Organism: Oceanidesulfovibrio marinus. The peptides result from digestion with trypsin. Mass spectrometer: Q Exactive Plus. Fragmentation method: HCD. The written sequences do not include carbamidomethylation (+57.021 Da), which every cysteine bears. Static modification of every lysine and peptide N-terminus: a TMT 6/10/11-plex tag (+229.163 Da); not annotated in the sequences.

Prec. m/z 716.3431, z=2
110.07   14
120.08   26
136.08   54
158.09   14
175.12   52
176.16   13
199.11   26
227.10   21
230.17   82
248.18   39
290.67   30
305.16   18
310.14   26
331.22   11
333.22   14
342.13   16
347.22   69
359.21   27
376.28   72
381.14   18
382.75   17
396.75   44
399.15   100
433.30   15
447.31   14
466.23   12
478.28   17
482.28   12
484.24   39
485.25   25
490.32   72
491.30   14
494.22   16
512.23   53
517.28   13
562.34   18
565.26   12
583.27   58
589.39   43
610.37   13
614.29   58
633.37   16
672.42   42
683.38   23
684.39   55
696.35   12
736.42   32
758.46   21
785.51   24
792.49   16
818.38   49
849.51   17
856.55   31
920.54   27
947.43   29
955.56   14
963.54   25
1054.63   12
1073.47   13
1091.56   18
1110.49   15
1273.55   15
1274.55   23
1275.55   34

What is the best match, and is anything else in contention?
{"ESAWDEYFR": "99%"}

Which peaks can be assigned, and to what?
ion	m/z
imm F	120.08
imm Y	136.08
y1-NH3	158.09
y1	175.12
intact tag	230.17
y2-NH3	305.16
a1	331.22
b1	359.21
y3	485.25
b3	517.28
y4	614.29
b5	818.38
b6	947.43
y8	1073.47
b7	1110.49
Looks chimeric with: VHNLVYVPTMEAADK, 3+, precursor 715.73. Ions: y1 376.28, y3 562.34, y4 633.37, b5 792.49, b6 955.56, b7 1054.63, y8 1091.56